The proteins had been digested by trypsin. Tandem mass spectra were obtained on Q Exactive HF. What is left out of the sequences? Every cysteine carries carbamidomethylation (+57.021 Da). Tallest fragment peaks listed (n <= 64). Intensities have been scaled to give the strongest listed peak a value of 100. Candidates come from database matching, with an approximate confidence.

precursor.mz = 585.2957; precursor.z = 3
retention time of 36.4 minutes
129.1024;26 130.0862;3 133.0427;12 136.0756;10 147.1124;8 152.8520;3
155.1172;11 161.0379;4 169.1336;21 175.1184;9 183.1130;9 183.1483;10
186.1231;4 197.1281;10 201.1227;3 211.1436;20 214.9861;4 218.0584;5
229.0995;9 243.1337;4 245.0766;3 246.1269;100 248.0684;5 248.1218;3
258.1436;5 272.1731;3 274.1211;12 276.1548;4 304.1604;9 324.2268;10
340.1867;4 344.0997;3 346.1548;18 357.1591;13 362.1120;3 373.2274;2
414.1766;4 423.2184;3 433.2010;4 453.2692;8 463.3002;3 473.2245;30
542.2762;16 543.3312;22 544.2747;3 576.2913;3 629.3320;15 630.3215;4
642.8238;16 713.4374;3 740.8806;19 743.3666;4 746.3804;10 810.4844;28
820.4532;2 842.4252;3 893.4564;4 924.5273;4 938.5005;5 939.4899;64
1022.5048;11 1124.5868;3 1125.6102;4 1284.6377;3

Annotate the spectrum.
133.0427 [a1], 169.1336 [PV-28 internal], 175.1184 [y1], 183.1483 [LP-28 internal], 186.1231 [GK internal], 197.1281 [PV internal], 211.1436 [LP internal], 218.0584 [CG internal], 246.1269 [a2], 274.1211 [b2], 304.1604 [y2], 346.1548 [CGK internal], 357.1591 [PVC internal], 414.1766 [PVCG internal], 433.2010 [y3], 542.2762 [PVCGK internal], 629.3320 [y5], 642.8238 [y11^2], 740.8806 [y13^2], 743.3666 [y6], 842.4252 [y7], 939.4899 [y8], 1124.5868 [y10], 1284.6377 [y11]

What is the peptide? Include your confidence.
CLPVCGKPVNPVEQ(+0.98)R (confidence 0.99)

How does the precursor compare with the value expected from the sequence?
A theoretical m/z of 585.2956 puts the error at +0.1 ppm.